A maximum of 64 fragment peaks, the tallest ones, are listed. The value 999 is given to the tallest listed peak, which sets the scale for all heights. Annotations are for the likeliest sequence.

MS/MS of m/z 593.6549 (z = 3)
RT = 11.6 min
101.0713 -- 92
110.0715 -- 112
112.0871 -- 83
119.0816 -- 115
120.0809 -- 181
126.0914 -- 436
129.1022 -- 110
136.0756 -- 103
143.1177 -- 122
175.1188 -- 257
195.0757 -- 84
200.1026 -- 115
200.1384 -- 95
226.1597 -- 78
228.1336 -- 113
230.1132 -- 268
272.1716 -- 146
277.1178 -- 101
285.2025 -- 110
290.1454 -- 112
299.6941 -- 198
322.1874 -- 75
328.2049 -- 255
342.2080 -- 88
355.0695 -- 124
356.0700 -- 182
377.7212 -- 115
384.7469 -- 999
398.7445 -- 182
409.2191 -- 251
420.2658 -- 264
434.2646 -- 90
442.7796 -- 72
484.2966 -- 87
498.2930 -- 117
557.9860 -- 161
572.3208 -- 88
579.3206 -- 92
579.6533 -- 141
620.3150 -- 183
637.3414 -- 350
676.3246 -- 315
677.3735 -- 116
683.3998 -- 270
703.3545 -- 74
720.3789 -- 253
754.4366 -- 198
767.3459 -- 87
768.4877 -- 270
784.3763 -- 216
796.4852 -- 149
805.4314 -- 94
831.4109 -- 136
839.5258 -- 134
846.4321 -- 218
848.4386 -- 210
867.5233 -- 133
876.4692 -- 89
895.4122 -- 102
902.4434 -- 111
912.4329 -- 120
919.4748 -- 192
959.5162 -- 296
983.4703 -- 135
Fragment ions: immonium Q 101.07, immonium R-NH3 112.09, immonium F 120.08, y1 175.12, b2 285.20, y2 322.19, b6++ 342.21, b7++ 398.74, y3 409.22, b8++ 434.26, b9++ 498.29, p-CH4SO+++ 572.32, y5-NH3 620.32, y5 637.34, b6 683.40, b13-H2O++ 720.38, y6-NH3 767.35, a7 768.49, y6 784.38, b7 796.49, a8 839.53, y7-CH4SO 848.44, b8 867.52, y7-NH3 895.41, y7 912.43, y8-CH4SO 919.47, y8 983.47
Candidate peptides: {"RKPPFGIAQM(ox)GK(carb)SFR": 0.90}
Modified residues: oxidation on M10 and carbamylation on K12; Elemental formula: C79H127N25O20S; Monoisotopic mass: 1777.9410 Da; Error: +1.1 ppm; Explained intensity: 41%; Backbone bonds with an ion: 9 of 14; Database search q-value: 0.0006; Protein match: Glycine--tRNA ligase (glyQS, Q9L2H9); Observed mass: 1777.943 Da; Order taken from the database: R1-K2, P3-G6, G11-K12

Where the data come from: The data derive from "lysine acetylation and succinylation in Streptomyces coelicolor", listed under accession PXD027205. The sample originates from Streptomyces coelicolor. Mycelium from TSB with 50 mM glucose was lysed in urea buffer with deacetylase inhibitors, TCA-precipitated and trypsin-digested. Acetyl- or succinyl-lysine peptides were enriched with antibody beads and run by nanoLC-MS/MS, data-dependent top 20, on a Q Exactive Orbitrap. Sample details: strain: M145; material: mycelium cells; medium: TSB with 50 mM glucose; time: log phase, 2 days. Cleavage enzyme: trypsin. Which instrument and fragmentation? Q Exactive HF-X and HCD.